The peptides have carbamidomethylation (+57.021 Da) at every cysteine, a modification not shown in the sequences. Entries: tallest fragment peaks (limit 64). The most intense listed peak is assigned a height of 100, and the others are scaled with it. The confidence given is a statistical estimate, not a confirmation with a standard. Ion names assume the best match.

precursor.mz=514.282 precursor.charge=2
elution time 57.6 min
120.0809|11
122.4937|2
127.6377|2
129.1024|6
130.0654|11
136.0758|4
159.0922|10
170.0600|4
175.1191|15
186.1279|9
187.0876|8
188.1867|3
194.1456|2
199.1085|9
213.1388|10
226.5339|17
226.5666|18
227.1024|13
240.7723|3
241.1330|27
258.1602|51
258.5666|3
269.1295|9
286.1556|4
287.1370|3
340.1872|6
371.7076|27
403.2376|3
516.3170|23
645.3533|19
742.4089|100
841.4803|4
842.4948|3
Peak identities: 159.09 imm(W), 175.12 y1, 199.11 internal-PE-28, 227.10 internal-PE, 258.16 a2, 286.16 b2, 287.14 y2-17, 340.19 internal-PEL, 371.71 y6^2, 403.24 y3, 516.32 y4, 645.35 y5, 742.41 y6, 841.48 y7
Best hit: WVPELVER
Confidence: very strong, 99%
Competing matches: -
Calculated monoisotopic mass: 1026.5498 Da
Cleavages seen: 6 of 7
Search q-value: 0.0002
Precursor neutral mass: 1026.549 Da

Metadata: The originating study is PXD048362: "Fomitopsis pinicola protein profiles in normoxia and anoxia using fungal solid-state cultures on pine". Sample source (organism): Fomitopsis pinicola. Proteins were cut into peptides with trypsin. The mass spectrometer used for acquisition was Orbitrap Exploris 480.